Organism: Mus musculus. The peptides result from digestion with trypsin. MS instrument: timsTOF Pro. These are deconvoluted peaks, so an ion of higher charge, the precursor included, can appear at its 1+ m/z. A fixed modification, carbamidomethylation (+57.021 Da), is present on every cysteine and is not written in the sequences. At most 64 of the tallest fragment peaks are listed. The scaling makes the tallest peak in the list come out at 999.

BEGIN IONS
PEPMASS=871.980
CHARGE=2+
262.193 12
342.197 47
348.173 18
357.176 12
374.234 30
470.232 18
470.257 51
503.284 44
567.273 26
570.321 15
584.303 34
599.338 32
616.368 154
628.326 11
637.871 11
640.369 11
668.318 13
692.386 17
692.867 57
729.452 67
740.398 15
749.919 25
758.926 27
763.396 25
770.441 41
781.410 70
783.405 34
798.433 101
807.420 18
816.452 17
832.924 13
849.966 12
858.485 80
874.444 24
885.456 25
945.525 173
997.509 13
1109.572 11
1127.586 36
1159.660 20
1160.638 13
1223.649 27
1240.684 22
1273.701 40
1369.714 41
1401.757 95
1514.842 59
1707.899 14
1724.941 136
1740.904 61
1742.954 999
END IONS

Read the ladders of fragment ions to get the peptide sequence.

For precursor m/z 871.980 and charge 2+: neutral mass 1741.945 Da.

y series, C-terminal residue first, counted from water plus a proton (19.018):
y 374.234: +355.216 = residues not identified by this step
y 503.284: +129.050 = E
y 616.368: +113.084 = L/I
y 729.452: +113.084 = L/I
y 858.485: +129.033 = E
y 945.525: +87.040 = S
y 1159.660: +214.135 = a gap (could be L/I + T, in either order)
y 1273.701: +114.041 = N
y 1401.757: +128.056 = Q
y 1514.842: +113.085 = L/I
Intact peptide (MH+) less the final y ion: 228.11 = a gap (could be D + L/I, or E + V, or M + P, in either order)

Start at 1.007 (a proton) and follow the b series from the N-terminus:
b 342.197: +341.190 = residues not identified by this step
b 470.257: +128.060 = Q
b 584.303: +114.046 = N
b 798.433: +214.130 = a gap (could be L/I + T, in either order)
b 885.456: +87.023 = S
b 1127.586: +242.130 = a gap (could be E + L/I, or K + N, in either order)
b 1240.684: +113.098 = L/I
b 1369.714: +129.030 = E
Whole peptide (MH+, less water) minus the last b ion: 355.23 = residues not identified by this step

These steps get as far as (228.11 Da)LQN(214.130 Da)SELLE(355.216 Da), leaving the gaps open. L = Leu or Ile.

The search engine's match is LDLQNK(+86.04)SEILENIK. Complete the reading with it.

LD weighs 228.111, for the gap of 228.11.
K(+86.04) weighs 214.132, for the gap of 214.130.
NIK weighs 355.222, for the gap of 355.216.
Total: 1741.946 Da calculated, 1741.945 Da from the precursor.

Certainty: 90%
Identified fragments: y3 374.234; y4 503.284; y5 616.368; y6 729.452; y7 858.485; y8 945.525; y9 1159.660; y10 1273.701; y11 1401.757; y12 1514.842; b3 342.197; b4 470.257; b5 584.303; b6 798.433; b7 885.456; b9 1127.586; b10 1240.684; b11 1369.714; y5-NH3 599.338; y11-H2O++ 692.386; y11-NH3++ 692.867; b5-NH3 567.273; b6-NH3 781.410; b9-H2O 1109.572; b10-NH3 1223.649; a6 770.441; prec 1742.954; internal DLQ 357.176; internal LQNK(+86.04) 570.321